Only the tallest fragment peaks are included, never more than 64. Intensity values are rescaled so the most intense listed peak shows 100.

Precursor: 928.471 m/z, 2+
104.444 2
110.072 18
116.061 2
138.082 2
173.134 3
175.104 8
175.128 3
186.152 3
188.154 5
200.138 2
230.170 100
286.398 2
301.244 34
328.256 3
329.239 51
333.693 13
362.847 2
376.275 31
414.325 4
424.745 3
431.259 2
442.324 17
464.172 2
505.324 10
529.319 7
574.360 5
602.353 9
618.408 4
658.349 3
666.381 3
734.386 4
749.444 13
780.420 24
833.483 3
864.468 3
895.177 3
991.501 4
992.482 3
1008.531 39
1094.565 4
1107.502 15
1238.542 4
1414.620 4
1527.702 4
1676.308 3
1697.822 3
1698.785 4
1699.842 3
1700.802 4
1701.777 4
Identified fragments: {"230.170": "intact tag", "329.239": "b1+", "301.244": "a1+", "376.275": "y1+", "442.324": "b2+", "1107.502": "b7+", "749.444": "y4+", "505.324": "y2+", "602.353": "b3+", "574.360": "a3+", "414.325": "a2+", "1414.620": "y9+", "1094.565": "y7+", "1238.542": "b8+", "1527.702": "y10+", "618.408": "y3+", "864.468": "y5+", "992.482": "b6+"}
Peptide matches: {"(tmt)-VIC(cam)C(cam)TEDMLEK(tmt)": 0.99}
Mods: a TMT 6/10/11-plex tag on the N-terminus, carbamidomethylation on C3, carbamidomethylation on C4 and a TMT 6/10/11-plex tag on K11
Monoisotopic mass: 1854.9295 Da
Explained intensity: 63%
Protein: Methylthioribose-1-phosphate isomerase (MRI1, Q9BV20)
Protein's organism: Homo sapiens

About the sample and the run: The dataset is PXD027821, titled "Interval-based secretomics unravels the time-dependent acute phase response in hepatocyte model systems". Taxonomy: Homo sapiens. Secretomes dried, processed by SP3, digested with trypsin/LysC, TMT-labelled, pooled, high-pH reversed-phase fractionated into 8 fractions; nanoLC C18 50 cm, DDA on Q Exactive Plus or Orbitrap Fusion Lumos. The digest was prepared with trypsin.